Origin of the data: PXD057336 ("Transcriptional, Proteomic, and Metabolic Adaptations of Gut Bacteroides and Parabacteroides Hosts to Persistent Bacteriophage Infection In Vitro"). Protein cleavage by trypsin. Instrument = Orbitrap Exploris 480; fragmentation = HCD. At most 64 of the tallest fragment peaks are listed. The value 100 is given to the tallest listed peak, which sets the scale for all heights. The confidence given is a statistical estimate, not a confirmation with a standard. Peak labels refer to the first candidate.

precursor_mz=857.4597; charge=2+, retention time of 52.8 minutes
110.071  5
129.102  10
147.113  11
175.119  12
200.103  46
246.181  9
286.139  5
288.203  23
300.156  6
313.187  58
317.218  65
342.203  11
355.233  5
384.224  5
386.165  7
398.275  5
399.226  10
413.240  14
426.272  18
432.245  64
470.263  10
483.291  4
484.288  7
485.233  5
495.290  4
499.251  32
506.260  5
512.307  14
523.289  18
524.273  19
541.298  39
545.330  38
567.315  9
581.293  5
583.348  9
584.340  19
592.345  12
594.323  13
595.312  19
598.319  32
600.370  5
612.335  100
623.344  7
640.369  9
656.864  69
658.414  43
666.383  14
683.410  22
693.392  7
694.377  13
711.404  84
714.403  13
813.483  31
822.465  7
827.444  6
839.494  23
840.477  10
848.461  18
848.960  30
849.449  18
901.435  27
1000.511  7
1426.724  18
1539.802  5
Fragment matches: 175.119 = y1 +R, 288.203 = y2 +L, 813.483 = y7, 592.345 = y10(2+) +RVD, 656.864 = y11(2+) +E, 901.435 = b8, 1000.511 = b9 +V, 1426.724 = b13, 1539.802 = b14 +L, 848.461 = prec-H2O(2+), 848.960 = prec-H2O(2+) 13C
Peptide: ASKDERVDVPLSELR
Conf.: strong, 90%
PTMs: none
Mass error: -0.5 ppm
Explained intensity: 20%
Cleavages seen: 6 of 14
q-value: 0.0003
Order not shown by the fragments: A1-D4, R6-D8, P10-E13